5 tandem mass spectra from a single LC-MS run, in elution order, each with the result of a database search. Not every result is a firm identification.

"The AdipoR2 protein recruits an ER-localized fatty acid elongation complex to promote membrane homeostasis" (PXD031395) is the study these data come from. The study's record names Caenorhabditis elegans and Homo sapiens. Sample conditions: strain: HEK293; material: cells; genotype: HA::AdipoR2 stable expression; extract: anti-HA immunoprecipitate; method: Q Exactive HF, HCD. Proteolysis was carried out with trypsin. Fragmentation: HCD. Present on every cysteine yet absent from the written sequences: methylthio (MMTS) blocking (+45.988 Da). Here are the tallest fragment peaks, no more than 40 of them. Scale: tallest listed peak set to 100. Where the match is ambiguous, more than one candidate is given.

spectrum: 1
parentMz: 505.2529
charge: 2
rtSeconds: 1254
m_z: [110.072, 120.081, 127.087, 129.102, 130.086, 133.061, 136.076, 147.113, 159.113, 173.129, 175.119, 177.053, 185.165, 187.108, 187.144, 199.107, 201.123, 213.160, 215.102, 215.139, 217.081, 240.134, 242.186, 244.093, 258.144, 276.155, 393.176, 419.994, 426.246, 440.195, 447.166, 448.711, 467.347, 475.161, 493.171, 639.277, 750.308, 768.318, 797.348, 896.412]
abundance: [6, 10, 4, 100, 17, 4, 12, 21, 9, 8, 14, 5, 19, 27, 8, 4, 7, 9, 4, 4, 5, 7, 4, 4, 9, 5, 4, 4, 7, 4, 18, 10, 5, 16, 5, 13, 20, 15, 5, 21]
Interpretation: none found

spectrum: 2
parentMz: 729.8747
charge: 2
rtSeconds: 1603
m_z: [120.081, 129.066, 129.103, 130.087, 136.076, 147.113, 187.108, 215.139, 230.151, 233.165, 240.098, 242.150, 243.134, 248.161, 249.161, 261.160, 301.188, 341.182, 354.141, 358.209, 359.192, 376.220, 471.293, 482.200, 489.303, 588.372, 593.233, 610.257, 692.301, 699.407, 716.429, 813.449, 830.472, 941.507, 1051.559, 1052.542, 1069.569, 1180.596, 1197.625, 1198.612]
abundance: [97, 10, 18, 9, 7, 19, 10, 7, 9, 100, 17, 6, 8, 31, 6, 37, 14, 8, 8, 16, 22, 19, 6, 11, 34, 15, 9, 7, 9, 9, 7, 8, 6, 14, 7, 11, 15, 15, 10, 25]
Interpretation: QELHM(+15.99)FSVIPNK, probability 85%
Labelled peaks: 120.08: immonium F, 147.11: y1, 129.10: y1-18, 240.10: b2-18, 358.21: y3, 130.09: y1-17, 341.18: y3-17, 471.29: y4

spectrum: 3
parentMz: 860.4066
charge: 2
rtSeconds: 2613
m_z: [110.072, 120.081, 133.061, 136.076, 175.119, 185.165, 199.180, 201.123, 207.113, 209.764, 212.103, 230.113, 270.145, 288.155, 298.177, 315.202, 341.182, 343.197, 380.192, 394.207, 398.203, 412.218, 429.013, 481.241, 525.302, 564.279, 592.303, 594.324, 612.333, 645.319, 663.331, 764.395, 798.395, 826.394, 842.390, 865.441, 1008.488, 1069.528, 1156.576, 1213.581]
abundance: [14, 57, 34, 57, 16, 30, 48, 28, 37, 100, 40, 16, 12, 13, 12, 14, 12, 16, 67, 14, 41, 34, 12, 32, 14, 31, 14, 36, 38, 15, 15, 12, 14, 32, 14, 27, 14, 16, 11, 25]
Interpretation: SFGGGTGSGFTSLLM(+15.99)ER, probability 90%
Labelled peaks: 120.08: immonium F, 207.11: a2, 564.28: y4, 865.44: y7, 1213.58: y11, 175.12: y1, 1069.53: y9, 764.40: y6, 1156.58: y10

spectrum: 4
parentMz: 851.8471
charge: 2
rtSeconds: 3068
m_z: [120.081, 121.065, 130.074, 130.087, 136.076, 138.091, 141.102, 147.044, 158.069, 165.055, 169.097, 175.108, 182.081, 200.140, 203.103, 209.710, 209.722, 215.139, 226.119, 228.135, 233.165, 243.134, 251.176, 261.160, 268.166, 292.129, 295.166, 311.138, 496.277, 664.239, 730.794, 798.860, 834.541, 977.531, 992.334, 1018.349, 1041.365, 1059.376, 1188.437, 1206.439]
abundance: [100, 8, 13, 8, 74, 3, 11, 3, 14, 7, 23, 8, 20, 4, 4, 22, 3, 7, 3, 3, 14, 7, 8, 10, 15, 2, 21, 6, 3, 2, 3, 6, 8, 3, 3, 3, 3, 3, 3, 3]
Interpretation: unknown

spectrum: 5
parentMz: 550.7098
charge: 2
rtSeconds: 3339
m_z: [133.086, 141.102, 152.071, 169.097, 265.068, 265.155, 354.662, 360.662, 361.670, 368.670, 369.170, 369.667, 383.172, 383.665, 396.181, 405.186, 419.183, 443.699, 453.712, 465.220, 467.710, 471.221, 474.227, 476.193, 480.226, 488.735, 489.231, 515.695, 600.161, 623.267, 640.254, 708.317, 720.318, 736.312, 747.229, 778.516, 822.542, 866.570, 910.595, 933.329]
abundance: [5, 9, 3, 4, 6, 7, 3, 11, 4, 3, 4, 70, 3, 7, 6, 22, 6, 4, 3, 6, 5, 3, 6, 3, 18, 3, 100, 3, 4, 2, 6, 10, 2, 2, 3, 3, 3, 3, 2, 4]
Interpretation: unassigned